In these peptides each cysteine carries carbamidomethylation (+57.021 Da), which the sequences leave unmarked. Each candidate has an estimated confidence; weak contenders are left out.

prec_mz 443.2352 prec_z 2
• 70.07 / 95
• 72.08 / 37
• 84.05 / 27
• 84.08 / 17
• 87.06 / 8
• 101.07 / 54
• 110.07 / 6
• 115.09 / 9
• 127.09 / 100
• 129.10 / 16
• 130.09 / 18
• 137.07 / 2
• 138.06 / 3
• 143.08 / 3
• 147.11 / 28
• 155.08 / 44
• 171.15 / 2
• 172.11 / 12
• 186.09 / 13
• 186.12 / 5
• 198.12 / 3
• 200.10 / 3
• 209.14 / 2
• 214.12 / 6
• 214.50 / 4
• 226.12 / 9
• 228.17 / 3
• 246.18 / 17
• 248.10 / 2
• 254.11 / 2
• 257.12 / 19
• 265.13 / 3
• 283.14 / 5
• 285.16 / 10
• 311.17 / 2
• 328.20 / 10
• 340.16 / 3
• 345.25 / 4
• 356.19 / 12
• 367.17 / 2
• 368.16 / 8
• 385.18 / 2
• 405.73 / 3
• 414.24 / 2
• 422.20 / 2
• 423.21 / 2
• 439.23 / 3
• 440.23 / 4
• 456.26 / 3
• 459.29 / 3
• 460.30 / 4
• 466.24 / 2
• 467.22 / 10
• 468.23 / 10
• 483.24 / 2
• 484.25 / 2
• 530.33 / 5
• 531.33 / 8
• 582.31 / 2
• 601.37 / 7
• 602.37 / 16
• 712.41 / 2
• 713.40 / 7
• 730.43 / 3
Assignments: no assignments
Best hit: no peptide assigned

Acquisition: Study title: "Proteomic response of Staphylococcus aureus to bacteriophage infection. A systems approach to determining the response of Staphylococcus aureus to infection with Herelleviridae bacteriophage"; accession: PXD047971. The sample material stems from Staphylococcus aureus. Conditions of this sample: strain: SA191REV (sequence type 239); material: cells; medium: LB. Digestion protease: trypsin. The data come from Q Exactive HF.